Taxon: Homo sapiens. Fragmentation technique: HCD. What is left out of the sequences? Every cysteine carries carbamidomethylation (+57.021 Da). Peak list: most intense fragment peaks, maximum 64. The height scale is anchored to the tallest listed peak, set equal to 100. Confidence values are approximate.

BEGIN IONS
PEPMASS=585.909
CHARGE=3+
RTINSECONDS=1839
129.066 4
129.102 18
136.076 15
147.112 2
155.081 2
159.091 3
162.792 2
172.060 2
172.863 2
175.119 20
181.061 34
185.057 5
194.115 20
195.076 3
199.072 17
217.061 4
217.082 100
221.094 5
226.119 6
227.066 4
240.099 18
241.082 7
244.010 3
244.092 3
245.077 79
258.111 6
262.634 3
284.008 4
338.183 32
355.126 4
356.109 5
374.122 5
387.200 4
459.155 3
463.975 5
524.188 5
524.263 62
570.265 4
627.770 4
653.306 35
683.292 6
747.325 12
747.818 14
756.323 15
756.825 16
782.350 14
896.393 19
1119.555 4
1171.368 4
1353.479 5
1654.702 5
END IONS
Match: DEEQDDKNEEWYR - high, 99%
PTMs: none; Elemental formula: C73H102N20O31; Matched intensity: 74%; Bond coverage: 10 of 12; Organism: Homo sapiens; Precursor neutral mass: 1754.705 Da; Order taken from the database: D1-E2, D6-K7
Identified fragments: a(2)+ = 217.08 | b(2)+ = 245.08 | y(3)+ = 524.26 | y(4)+ = 653.31 | y(2)+ = 338.18 | y(1)+ = 175.12 | y(6)+ = 896.39 | EQ-H2O internal = 240.10 | y(11)++ 13C = 756.83 | y(11)++ = 756.32 | immonium Y = 136.08 | y(11)-NH3++ = 747.82 | y(5)+ = 782.35 | y(11)-H2O++ = 747.33 | EQ internal = 258.11 | y(10)-NH3++ = 683.29 | b(3)+ = 374.12 | b(3)-H2O+ = 356.11 | y(9)++ = 627.77 | y(8)++ = 570.27 | b(2)-H2O+ = 227.07 | immonium W = 159.09 | QD internal = 244.09 | y(3)++ = 262.63